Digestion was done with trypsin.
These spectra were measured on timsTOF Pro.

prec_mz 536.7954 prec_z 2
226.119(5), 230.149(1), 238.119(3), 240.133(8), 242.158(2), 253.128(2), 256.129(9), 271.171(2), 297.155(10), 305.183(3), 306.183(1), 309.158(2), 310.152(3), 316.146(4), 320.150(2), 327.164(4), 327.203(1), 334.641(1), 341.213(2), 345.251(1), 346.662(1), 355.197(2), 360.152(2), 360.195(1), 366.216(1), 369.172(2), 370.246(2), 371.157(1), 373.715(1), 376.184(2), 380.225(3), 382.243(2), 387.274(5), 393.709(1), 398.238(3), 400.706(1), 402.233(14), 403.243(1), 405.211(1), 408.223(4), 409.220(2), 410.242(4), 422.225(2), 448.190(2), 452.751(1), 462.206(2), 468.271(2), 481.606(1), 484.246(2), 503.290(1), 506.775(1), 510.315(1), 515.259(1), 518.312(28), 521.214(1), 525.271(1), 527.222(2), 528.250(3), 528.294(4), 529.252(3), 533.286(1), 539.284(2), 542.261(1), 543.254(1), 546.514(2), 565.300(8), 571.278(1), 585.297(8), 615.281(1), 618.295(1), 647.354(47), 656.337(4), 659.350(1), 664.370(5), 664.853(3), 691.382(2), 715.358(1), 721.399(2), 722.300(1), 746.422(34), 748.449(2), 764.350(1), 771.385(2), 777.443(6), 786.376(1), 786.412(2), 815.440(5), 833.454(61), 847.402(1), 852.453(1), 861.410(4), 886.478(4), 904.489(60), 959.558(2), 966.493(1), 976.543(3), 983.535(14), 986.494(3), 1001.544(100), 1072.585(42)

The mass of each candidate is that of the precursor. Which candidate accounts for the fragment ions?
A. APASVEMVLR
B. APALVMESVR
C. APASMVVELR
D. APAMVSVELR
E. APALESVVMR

A - APASVEMVLR.

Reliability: 99%
Annotation:
ion	m/z
internal PAS-18	238.119
b_3	240.133
internal PAS	256.129
b_4-18	309.158
b_4	327.164
internal PASV	355.197
y_3-17	370.246
y_6^2	373.715
y_3	387.274
b_5-18	408.223
y_8^2	452.751
y_4	518.312
internal PASVEM	615.281
y_5	647.354
y_6	746.422
y_7-18	815.440
y_7	833.454
y_8-18	886.478
y_8	904.489
y_9-18	983.535
y_9	1001.544
p	1072.585